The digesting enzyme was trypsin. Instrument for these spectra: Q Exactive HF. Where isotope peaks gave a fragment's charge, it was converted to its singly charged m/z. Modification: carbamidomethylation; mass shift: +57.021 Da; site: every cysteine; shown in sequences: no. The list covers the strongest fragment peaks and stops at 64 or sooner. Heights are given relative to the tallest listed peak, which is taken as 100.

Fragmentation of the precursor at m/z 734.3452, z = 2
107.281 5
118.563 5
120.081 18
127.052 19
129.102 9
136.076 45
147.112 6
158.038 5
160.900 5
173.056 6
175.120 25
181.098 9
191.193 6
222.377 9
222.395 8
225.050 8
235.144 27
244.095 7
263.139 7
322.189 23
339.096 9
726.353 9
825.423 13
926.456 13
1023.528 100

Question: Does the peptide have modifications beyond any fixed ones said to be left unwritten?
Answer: No, none to report.

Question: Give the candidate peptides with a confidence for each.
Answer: GDASNPTVQFEFR (99%)

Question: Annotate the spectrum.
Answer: imm F 120.081, b_2 173.056, y_1 175.120, b_3 244.095, y_2 322.189, y_5 726.353, y_6 825.423, y_7 926.456, y_8 1023.528

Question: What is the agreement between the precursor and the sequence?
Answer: Against the calculated m/z of 734.3468, the error is -2.2 ppm.